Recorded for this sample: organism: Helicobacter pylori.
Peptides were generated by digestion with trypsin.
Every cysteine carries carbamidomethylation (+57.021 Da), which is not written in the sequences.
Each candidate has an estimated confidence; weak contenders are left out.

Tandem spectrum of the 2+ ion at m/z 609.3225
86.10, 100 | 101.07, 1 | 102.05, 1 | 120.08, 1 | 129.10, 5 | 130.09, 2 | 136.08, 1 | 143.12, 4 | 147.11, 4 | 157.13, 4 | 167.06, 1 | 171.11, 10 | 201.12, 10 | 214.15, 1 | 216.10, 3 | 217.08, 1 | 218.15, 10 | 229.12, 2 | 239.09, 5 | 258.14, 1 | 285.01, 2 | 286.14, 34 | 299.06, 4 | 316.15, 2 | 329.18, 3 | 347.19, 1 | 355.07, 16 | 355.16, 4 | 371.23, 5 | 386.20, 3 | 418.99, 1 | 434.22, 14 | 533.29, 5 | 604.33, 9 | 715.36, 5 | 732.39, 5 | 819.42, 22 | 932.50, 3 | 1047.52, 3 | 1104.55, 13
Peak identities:
| m/z | ion |
|---|---|
| 147.11 | y1 +K |
| 218.15 | y2 +A |
| 347.19 | y3 +E |
| 434.22 | y4 +S |
| 533.29 | y5 +V |
| 604.33 | y6 +A |
| 732.39 | y7 +Q |
| 819.42 | y8 +S |
| 932.50 | y9 +L |
| 1047.52 | y10 +D |
| 1104.55 | y11 +G |
| 171.11 | b2 +IG |
| 286.14 | b3 +D |
| 129.10 | y1-H2O |
| 130.09 | y1-NH3 |
| 201.12 | y2-NH3 |
| 329.18 | y3-H2O |
| 715.36 | y7-NH3 |
| 143.12 | a2 |
| 258.14 | a3 |
| 216.10 | int. SQ |
| 217.08 | int. SE |
| 229.12 | int. DL |
| 316.15 | int. DLS |
| 386.20 | int. SQAV |
| 86.10 | immonium L/I |
| 101.07 | immonium Q |
| 102.05 | immonium E |
Sequence: IGDLSQAVSEAK (99%)
Calculated monoisotopic mass: 1216.6299 Da
Error: +0.4 ppm
Explained intensity: 86%
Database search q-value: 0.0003
Residues the ladder does not order: none